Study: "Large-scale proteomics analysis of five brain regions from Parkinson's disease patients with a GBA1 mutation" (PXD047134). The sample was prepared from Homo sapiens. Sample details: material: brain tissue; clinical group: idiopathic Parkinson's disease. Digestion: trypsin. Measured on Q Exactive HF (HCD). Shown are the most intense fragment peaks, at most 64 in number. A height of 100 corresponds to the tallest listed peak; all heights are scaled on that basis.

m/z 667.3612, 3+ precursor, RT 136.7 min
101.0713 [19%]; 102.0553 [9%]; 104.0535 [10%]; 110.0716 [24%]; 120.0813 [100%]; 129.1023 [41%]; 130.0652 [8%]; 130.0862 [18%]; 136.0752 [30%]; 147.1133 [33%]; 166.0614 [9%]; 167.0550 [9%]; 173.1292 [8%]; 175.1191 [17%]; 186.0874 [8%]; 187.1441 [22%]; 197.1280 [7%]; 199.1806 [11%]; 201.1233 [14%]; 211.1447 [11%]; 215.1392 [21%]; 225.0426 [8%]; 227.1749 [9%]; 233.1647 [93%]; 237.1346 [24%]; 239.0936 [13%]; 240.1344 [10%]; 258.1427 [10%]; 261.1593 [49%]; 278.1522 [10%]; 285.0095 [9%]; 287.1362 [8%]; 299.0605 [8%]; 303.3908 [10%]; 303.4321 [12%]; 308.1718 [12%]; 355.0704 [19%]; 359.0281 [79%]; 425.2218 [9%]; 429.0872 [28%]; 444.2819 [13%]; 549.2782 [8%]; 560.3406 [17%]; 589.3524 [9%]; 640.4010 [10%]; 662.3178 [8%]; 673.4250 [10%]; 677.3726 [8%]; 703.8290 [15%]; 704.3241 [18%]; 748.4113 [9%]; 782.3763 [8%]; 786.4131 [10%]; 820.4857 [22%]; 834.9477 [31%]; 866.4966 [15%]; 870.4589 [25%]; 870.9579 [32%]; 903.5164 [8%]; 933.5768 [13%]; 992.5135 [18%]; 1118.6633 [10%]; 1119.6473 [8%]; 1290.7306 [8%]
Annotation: immonium E at 102.0553; immonium M at 104.0535; immonium H at 110.0716; immonium F at 120.0813; y1-18 at 129.1023; y1-17 at 130.0862; y1 at 147.1133; a2 at 233.1647; b2 at 261.1593; y2 at 278.1522; int(HGL) at 308.1718; y3 at 425.2218; int(PSGHGL) at 549.2782; y6 at 782.3763; y14^2 at 786.4131; y15^2 at 834.9477; y16^2 at 870.4589; y16^2 M+1 at 870.9579; y8 at 992.5135; y11 at 1290.7306
Ranked matches:
1) FIAPSGHGLKPLDIEFMK [0.99]
Modified residues: none
Precursor mass error: +0.8 ppm
Backbone bonds with an ion: 9 of 17
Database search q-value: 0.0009
Source protein: Septin-7 (SEPTIN7, Q16181)
Protein positions: 164-181
Order not fixed by the main ion series: F1-I2, S5-H7, G8-K10, P11-L12, D13-E15